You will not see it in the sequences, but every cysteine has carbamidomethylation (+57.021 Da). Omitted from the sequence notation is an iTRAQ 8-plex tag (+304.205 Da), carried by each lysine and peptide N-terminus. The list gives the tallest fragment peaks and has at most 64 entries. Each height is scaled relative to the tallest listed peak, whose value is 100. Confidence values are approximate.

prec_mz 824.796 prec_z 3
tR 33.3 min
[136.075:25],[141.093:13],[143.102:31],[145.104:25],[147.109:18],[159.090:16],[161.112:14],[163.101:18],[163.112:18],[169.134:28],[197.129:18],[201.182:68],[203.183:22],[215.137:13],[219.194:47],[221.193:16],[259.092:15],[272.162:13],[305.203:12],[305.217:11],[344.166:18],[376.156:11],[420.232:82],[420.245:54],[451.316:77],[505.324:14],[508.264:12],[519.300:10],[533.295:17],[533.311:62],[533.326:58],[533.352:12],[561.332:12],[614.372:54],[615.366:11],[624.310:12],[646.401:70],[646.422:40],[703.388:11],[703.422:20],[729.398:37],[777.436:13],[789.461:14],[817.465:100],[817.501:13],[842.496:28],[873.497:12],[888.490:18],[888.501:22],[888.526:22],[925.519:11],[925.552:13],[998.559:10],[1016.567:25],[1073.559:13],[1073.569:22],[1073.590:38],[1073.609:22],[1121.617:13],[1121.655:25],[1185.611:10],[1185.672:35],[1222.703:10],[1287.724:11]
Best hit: DLIGNAQGLTPVM(+15.99)LDYK
Confidence in the match: 99%
Calculated mass: 2471.3555 Da
Matched intensity: 50%
Bond coverage: 13 of 16
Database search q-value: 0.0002
From protein: Phosphoserine aminotransferase (Ahy_Scaffold1g107191, A0A444WUY4)
Residues: 273-289
Organism: Arachis hypogaea
Stretches of unproven order: L9-T10, P11-M13
Peak labels: 136.075 imm Y, 169.134 internal PV-CO, 197.129 internal PV, 215.137 internal LT, 272.162 internal GLT, 344.166 internal PVM(+15.99), 376.156 internal M(+15.99)LD, 420.245 b1, 451.316 y1, 505.324 a2, 533.326 b2, 614.372 y2, 646.401 b3, 703.422 b4, 729.398 y3, 817.465 b5, 842.496 y4, 888.501 b6, 998.559 b7-H2O, 1016.567 b7, 1073.590 b8, 1121.655 y7-CH4SO, 1185.672 y7, 1222.703 y8-CH4SO, 1287.724 b10

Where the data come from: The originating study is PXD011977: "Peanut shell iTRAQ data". The sample material stems from Arachis hypogaea. Sample conditions: run type: fraction series; material: shell; extract: high-pH reversed-phase peptide fraction; itraq channels: mixed treatment conditions. Digested with trypsin. Acquisition instrument: TripleTOF 5600.